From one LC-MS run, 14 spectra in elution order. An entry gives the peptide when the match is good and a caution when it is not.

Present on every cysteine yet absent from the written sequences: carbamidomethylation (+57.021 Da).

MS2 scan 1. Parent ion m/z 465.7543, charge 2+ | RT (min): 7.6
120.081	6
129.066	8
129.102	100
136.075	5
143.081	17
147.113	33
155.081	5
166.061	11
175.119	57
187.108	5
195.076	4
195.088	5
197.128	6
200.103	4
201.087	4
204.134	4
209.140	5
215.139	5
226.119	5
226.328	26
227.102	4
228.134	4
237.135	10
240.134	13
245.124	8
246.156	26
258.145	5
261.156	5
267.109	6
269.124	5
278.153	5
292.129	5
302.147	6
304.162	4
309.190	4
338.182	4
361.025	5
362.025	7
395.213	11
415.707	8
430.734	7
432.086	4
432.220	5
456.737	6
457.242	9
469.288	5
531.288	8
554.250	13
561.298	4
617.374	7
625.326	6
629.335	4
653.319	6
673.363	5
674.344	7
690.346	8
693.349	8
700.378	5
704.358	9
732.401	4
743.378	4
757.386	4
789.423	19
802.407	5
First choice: AAEKVADAR (confidence 0.90)
Precursor error: +1.1 ppm | Order not fixed by the main ion series: E3-K4, A6-D7
Matched peaks: y1 (175.119) | y2 (246.156) | y4 (432.220) | y5 (531.288) | b2 (143.081) | p-NH3++ (457.242)

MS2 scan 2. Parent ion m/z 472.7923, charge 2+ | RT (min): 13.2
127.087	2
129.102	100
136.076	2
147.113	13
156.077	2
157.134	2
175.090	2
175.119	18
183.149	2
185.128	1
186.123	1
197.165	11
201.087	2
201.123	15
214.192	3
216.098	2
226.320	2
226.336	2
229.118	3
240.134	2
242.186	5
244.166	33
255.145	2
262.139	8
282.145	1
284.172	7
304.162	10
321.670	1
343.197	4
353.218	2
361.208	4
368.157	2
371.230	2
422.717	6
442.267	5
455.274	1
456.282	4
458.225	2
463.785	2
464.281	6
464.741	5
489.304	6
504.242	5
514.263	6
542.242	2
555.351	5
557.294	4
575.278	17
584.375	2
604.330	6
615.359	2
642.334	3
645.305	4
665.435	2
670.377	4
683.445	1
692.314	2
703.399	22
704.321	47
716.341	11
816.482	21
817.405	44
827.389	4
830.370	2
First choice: KLVDKVDK (confidence 0.99)
Precursor error: -0.2 ppm | Order not fixed by the main ion series: none
Matched peaks: y1 (147.113) | y2 (262.139) | y3 (361.208) | y4 (489.304) | y5 (604.330) | y6 (703.399) | y7 (816.482) | b2 (242.186) | b4 (456.282) | b5 (584.375) | b6 (683.445) | y1-H2O (129.102) | y3-H2O (343.197) | b6-H2O (665.435) | a2 (214.192) | p-H2O++ (463.785) | p-NH3++ (464.281) | int(VDKV) (442.267) | int(DKVD) (458.225)

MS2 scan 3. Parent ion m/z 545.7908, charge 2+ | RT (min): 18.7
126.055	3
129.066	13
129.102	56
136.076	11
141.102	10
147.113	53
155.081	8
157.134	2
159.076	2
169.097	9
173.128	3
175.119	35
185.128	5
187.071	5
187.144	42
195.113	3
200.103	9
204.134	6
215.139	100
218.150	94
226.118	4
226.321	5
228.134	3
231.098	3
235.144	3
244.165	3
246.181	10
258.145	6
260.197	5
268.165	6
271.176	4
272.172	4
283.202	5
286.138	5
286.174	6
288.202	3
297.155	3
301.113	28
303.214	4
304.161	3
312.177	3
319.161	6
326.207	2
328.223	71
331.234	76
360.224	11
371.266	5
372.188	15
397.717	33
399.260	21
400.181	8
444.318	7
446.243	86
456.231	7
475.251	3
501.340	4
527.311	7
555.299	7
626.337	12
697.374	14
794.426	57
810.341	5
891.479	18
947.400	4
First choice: GAAPPAAVSGHR (confidence 0.99)
Precursor error: -0.8 ppm | Order not fixed by the main ion series: G1-A2, S9-G10
Matched peaks: y1 (175.119) | y2 (312.177) | y4 (456.231) | y5 (555.299) | y6 (626.337) | y7 (697.374) | y8 (794.426) | y8++ (397.717) | y9 (891.479) | y9++ (446.243) | b2 (129.066) | b3 (200.103) | b4 (297.155) | int(AVS) (258.145)

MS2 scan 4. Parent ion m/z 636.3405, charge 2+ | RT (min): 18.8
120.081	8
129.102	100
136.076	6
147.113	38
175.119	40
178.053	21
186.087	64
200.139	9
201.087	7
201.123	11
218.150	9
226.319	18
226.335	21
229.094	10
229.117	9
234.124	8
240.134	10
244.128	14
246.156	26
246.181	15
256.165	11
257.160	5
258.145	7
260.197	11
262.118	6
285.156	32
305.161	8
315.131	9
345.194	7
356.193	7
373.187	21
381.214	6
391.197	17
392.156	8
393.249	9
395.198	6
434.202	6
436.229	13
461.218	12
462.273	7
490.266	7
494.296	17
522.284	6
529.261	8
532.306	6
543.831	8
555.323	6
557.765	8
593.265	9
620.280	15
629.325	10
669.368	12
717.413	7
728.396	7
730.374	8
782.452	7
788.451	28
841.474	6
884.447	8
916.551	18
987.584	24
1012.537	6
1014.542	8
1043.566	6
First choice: VENFIHKQEK (confidence 0.90)
Precursor error: -0.4 ppm | Order not fixed by the main ion series: V1-E2, N3-F4, K7-E9
Matched peaks: y1 (147.113) | y4 (532.306) | y5 (669.368) | y6 (782.452) | y8 (1043.566) | y8++ (522.284) | b2 (229.117) | y1-H2O (129.102) | y2-H2O (258.145) | a2 (201.123) | imm F (120.081)
Probable co-eluting peptide: ANVAKAEAEKIK, 2+, precursor 636.37. Ions: b2 (186.087) | y2 (260.197) | b3 (285.156) | b4 (356.193) | b6 (555.323) | y6 (717.413) | y7 (788.451) | b9 (884.447) | y8 (916.551) | y9 (987.584) | b10 (1012.537)

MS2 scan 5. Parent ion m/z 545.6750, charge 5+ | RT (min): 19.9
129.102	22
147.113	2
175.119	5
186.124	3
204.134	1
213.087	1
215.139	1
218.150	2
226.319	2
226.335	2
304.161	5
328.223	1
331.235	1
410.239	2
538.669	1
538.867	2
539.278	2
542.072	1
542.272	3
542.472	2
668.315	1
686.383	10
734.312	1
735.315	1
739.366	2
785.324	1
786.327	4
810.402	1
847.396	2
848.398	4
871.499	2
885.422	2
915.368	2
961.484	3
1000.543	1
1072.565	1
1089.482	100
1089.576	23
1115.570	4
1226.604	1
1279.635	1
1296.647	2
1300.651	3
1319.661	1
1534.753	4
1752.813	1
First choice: QGKLEEAAKPDEQGQDEGKPEKQGK (confidence 0.90)
Precursor error: +0.9 ppm | Order not fixed by the main ion series: Q1-K9, P10-E12, G14-Q15, G18-K19, P20-Q23
Matched peaks: y1 (147.113) | y2 (204.134) | y6 (686.383) | y8 (871.499) | y9 (1000.543) | y10 (1115.570) | y12 (1300.651) | y16++ (885.422) | b12 (1296.647) | y1-H2O (129.102) | y2-H2O (186.124) | y11-NH3 (1226.604) | y16-NH3 (1752.813) | b4-NH3 (410.239) | b5-NH3 (539.278) | b7-NH3 (739.366) | b8-NH3 (810.402) | p-H2O^5 (542.072) | p-NH3^5 (542.272) | p-NH3^5 iso1 (542.472)

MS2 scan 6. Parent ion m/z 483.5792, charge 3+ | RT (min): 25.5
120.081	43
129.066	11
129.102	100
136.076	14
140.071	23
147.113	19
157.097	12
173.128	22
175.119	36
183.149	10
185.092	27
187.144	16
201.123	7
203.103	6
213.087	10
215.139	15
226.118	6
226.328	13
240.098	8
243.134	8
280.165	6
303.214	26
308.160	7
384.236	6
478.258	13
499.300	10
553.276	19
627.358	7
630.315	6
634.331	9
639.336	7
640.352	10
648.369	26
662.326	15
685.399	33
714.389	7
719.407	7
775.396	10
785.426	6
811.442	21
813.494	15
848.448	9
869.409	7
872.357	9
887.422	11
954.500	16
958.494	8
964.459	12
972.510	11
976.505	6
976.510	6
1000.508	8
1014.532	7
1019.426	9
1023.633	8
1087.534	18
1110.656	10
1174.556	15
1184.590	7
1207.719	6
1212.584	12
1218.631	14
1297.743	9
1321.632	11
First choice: ETIEQEKRSEIS (confidence 0.90)
Precursor error: +0.2 ppm | Order not fixed by the main ion series: E1-T2, K7-R8, S9-S12
Matched peaks: y6 (719.407) | y7 (848.448) | y8 (976.505) | y9++ (553.276) | y10 (1218.631) | b8 (1014.532) | y2-H2O (201.123) | y8-H2O (958.494) | y9-H2O (1087.534) | b2-H2O (213.087) | b10-H2O (1212.584) | a2 (203.103)
Probable co-eluting peptide: RLNQQPSQGLGPR, 3+, precursor 484.27. Ions: y1 (175.119) | b3 (384.236) | y5 (499.300) | y6 (627.358) | b5 (640.352) | y7 (714.389) | y8 (811.442)

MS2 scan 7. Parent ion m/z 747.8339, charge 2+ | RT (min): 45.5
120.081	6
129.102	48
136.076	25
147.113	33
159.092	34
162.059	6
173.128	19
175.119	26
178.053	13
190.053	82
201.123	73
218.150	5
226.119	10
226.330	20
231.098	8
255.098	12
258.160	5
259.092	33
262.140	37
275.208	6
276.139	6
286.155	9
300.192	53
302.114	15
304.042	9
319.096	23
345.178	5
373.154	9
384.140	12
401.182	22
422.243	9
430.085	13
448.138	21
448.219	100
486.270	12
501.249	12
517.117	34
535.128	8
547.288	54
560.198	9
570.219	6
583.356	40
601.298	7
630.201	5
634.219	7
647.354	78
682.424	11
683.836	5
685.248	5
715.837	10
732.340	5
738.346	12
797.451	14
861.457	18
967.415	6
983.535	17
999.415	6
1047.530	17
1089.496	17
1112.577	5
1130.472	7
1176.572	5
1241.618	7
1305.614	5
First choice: [+42.0106]-M[+15.9949]EEWDVPQM[+15.9949]KK (confidence 0.99)
Precursor error: +0.1 ppm | Order not fixed by the main ion series: D5-V6, P7-Q8
Matched peaks: y1 (147.113) | y2 (275.208) | y3 (422.243) | y5 (647.354) | y7 (861.457) | y8 (1047.530) | y9 (1176.572) | y10 (1305.614) | b1 (190.053) | b2 (319.096) | b3 (448.138) | b4 (634.219) | y1-H2O (129.102) | y5-CH4SO (583.356) | y6-CH4SO (682.424) | y7-CH4SO (797.451) | y8-CH4SO (983.535) | y9-CH4SO (1112.577) | y10-CH4SO (1241.618) | b2-CH4SO (255.098) | b3-CH4SO (384.140) | b4-CH4SO (570.219) | b5-CH4SO (685.248) | a1 (162.059) | p-CH4SO++ (715.837) | int(PQM[+15.9949]) (373.154) | int(WDV) (401.182) | int(PQM[+15.9949]K) (501.249) | int(EEWD) (560.198) | imm W (159.092)

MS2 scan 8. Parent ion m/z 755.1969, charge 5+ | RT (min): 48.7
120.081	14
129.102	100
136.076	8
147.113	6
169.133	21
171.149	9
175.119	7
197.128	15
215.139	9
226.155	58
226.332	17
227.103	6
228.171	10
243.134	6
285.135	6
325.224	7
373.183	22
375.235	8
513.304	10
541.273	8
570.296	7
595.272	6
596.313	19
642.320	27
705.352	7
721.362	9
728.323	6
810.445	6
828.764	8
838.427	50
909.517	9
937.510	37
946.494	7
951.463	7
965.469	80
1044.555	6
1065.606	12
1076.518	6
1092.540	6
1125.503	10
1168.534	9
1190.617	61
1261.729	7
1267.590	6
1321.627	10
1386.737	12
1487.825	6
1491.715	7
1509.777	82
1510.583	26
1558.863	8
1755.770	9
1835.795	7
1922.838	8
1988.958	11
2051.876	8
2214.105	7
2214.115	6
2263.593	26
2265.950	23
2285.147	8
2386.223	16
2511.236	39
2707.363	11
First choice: RTDPATPVVKPVPEAPKSGEAEEPVPKPYSQDLSR (confidence 0.99)
Precursor error: +0.1 ppm | Order not fixed by the main ion series: R1-D3, P4-A5, P7-V9, P11-V12, P13-E14, P16-K17, G19-E23, P24-V25, P26-K27, P28-Y29, S30-D32, L33-S34
Matched peaks: y1 (175.119) | y3 (375.235) | y6 (705.352) | y8 (965.469) | y10 (1190.617) | y12 (1386.737) | y17++ (951.463) | y18 (1988.958) | y20 (2214.105) | y21 (2285.147) | y23 (2511.236) | y25 (2707.363) | b3 (373.183) | b5 (541.273) | b6 (642.320) | b9 (937.510) | b10 (1065.606) | b12 (1261.729) | b14 (1487.825) | b15 (1558.863) | b23 (2386.223) | b7-H2O (721.362) | a9 (909.517) | int(PV-CO) (169.133) | int(PV) (197.128) | int(KP) (226.155) | int(PE) (227.103) | int(VK) (228.171) | int(VKP) (325.224) | imm Y (136.076)

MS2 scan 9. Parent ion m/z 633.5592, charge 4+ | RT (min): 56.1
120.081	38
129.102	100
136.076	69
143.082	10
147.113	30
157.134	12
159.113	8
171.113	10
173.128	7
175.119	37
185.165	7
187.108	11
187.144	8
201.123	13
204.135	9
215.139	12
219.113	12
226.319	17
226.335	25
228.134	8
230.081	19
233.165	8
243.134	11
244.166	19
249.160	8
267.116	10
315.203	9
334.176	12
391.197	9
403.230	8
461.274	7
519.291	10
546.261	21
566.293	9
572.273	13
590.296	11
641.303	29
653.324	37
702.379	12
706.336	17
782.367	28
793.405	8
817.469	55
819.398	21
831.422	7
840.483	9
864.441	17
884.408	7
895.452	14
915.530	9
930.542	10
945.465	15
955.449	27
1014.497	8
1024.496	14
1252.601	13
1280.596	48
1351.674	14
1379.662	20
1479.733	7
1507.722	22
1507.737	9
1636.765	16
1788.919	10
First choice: ERELSQRDEHVQELESYIDR (confidence 0.99)
Precursor error: +1.1 ppm | Order not fixed by the main ion series: E1-D8, I18-D19
Matched peaks: y1 (175.119) | y3 (403.230) | y4 (566.293) | y5 (653.324) | y6 (782.367) | y7 (895.452) | y8 (1024.496) | b8 (1014.497) | b9++ (572.273) | b10 (1280.596) | b11 (1379.662) | b12 (1507.722) | b13 (1636.765) | b13+++ (546.261) | a10 (1252.601) | a11 (1351.674) | a12 (1479.733) | imm Y (136.076)
Probable co-eluting peptide: IKVLEEQINEGEQQLK, 3+, precursor 633.35. Ions: y1 (147.113) | y6 (702.379) | y7 (831.422) | b7 (840.483) | y8 (945.465)

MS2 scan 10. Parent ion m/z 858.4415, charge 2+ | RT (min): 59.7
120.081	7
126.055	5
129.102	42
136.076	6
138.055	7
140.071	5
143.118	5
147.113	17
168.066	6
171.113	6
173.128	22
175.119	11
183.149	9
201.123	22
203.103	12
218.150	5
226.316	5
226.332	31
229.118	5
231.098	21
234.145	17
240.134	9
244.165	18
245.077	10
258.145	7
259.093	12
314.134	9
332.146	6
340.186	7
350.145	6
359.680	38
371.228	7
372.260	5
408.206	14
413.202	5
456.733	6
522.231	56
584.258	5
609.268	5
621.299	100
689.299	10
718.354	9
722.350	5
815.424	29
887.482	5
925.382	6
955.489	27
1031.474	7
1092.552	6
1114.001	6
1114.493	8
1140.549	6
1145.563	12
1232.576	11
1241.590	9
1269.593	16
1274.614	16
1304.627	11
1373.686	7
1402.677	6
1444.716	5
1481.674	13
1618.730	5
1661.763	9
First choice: SLLGLSNSEPNGSIEAK (confidence 0.99)
Precursor error: -3.1 ppm | Order not fixed by the main ion series: S1-L2, S6-E9, P10-E15
Matched peaks: y1 (147.113) | y2 (218.150) | y8 (815.424) | y12 (1232.576) | y14 (1402.677) | b2 (201.123) | b4 (371.228) | y1-H2O (129.102) | a2 (173.128)
Probable co-eluting peptide: RSYDVPPPPMEPDHPFYSNISK, 3+, precursor 858.41. Ions: y2 (234.145) | b4 (522.231) | b5 (621.299) | b6 (718.354) | y8 (955.489) | y9 (1092.552) | b10 (1140.549) | b11 (1269.593) | y11 (1304.627) | b13 (1481.674) | b14 (1618.730) | y14 (1661.763)

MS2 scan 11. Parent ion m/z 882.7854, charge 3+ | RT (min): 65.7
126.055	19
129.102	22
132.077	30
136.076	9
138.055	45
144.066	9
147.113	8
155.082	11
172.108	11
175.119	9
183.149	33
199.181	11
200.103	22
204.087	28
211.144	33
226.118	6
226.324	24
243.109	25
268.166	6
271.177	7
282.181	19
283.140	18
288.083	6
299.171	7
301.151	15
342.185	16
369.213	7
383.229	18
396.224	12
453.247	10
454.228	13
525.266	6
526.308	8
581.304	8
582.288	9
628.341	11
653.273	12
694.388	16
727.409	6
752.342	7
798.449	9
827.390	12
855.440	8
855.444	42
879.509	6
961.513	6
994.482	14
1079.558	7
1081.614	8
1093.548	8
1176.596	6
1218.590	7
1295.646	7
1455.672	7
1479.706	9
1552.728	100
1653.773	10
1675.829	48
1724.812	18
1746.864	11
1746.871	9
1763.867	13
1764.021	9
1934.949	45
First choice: QATLGAGLPIATPCTTVNKVCASGMK (confidence 0.99)
Precursor error: +0.2 ppm | Order not fixed by the main ion series: Q1-A2, L4-L8, P9-I10, N18-K19, C21-M25
Matched peaks: y1 (147.113) | y6 (653.273) | y7 (752.342) | y9 (994.482) | y10 (1093.548) | y12 (1295.646) | y13 (1455.672) | y14 (1552.728) | y15 (1653.773) | y15++ (827.390) | y16 (1724.812) | y18 (1934.949) | b2 (200.103) | b3 (301.151) | y1-H2O (129.102) | y11-H2O (1176.596) | b3-H2O (283.140) | b4-H2O (396.224) | b5-H2O (453.247) | b5-NH3 (454.228) | b6-NH3 (525.266) | b7-H2O (581.304) | b7-NH3 (582.288) | b8-H2O (694.388) | a2 (172.108) | int(GLP) (268.166) | int(PIA) (282.181) | int(LGAG) (299.171) | int(PIAT) (383.229)

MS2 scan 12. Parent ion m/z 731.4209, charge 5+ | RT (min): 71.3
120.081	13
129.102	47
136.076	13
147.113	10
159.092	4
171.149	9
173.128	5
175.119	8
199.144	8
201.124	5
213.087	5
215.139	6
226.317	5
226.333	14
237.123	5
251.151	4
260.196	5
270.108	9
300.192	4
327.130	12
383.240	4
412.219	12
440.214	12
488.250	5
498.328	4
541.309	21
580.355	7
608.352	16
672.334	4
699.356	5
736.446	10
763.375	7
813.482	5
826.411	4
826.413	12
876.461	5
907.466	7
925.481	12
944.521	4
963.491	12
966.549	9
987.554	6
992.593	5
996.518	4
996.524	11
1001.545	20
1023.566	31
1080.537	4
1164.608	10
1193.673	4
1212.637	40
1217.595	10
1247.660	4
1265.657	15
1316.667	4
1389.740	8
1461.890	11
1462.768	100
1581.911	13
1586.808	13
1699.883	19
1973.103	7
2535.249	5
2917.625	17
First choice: RAPSPVKPASLERVEGLGAGVGGAGRPFGLTPPTILK (confidence 0.60)
Matched peaks: y1 (147.113) | y2 (260.196) | y16 (1581.911) | y30 (2917.625) | b6 (608.352) | b7 (736.446) | b20 (1973.103) | y1-H2O (129.102) | a6 (580.355) | imm F (120.081)
Probable co-eluting peptide: HTLITEMVALNPDFKPPADYKPPATR, 4+, precursor 731.39. Ions: y1 (175.119) | y5 (541.309) | b7 (826.413) | b8 (925.481) | b9 (996.518) | y11 (1212.637) | y15 (1699.883)

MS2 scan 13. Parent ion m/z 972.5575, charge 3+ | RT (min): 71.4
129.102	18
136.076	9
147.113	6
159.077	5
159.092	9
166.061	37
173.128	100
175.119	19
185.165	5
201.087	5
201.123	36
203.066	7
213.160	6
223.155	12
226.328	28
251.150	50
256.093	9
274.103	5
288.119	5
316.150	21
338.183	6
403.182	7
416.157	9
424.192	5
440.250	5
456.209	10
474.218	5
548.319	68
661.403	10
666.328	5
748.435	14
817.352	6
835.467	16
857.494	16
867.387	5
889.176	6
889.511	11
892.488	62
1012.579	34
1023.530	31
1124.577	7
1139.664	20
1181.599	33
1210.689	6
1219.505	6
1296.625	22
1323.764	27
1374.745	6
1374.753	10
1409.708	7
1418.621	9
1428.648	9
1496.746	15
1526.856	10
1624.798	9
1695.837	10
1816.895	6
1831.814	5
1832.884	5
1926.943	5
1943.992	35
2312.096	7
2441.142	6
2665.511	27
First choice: IHPVDKLTIQGLKDFAPGKPLNCIIK (confidence 0.60)
Matched peaks: y1 (147.113) | y7 (857.494) | y10 (1139.664) | y11 (1210.689) | y24 (2665.511) | y24+++ (889.176) | b2 (251.150) | y1-H2O (129.102) | a2 (223.155) | y24+++ iso1 (889.511)
Probable co-eluting peptide: SLDSAETYSQHAQSLDGTMGSSIPLYR, 3+, precursor 972.12. Ions: y1 (175.119) | b2 (201.123) | b3 (316.150) | y2 (338.183) | b4 (403.182) | b5 (474.218) | y4 (548.319) | y5 (661.403) | y6 (748.435) | y7 (835.467) | y8 (892.488) | y9 (1023.530) | y10 (1124.577) | y11 (1181.599) | y12 (1296.625) | y13 (1409.708) | b13 (1418.621) | y14 (1496.746) | y15 (1624.798) | y16 (1695.837) | y21 (2312.096) | y22 (2441.142)

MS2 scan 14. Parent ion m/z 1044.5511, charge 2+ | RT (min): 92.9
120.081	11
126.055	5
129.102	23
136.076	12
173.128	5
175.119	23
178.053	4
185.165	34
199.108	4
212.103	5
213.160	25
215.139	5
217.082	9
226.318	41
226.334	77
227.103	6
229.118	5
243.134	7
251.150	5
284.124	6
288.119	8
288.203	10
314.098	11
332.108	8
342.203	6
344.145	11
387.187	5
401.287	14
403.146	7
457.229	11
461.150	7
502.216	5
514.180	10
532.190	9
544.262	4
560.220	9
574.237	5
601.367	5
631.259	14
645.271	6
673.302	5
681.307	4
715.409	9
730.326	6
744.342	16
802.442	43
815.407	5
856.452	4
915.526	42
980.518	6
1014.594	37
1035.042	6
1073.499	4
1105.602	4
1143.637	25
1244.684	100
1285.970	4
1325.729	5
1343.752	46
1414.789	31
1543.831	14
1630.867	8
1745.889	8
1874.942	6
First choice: IVEDSEAVTEVLSNAELLR at M+1 (confidence 0.90)
Order not fixed by the main ion series: I1-V2, A15-E16
Matched peaks: y1 (175.119) | y2 (288.203) | y3 (401.287) | y5 (601.367) | y6 (715.409) | y7 (802.442) | y8 (915.526) | y9 (1014.594) | y10 (1143.637) | y11 (1244.684) | y12 (1343.752) | y13 (1414.789) | y14 (1543.831) | y15 (1630.867) | y16 (1745.889) | y17 (1874.942) | b2 (213.160) | b3 (342.203) | b4 (457.229) | b5 (544.262) | b6 (673.302) | b7 (744.342) | b10 (1073.499) | a2 (185.165) | p-H2O++ (1035.042) | int(EL-CO) (215.139) | int(SE) (217.082) | int(VE) (229.118) | int(EL) (243.134) | int(SEA) (288.119) | int(EDS-H2O) (314.098) | int(EDS) (332.108) | int(VED) (344.145) | int(SEAV) (387.187) | int(DSEA) (403.146) | int(EDSE) (461.150)

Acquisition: organism=Rattus norvegicus. Visual cortex homogenized in 8 M urea, reduced, alkylated, trypsin digested, C18 cleanup; nanoLC on PepMap Neo C18 with Orbitrap Exploris 480, positive mode, DDA (90 min gradient) and DIA (60 min, variable 8 m/z windows). The sample: strain: Brown Norway; material: visual cortex; treatment: orchiectomy. Digestion of the proteins employed trypsin. Recorded on Orbitrap Exploris 480.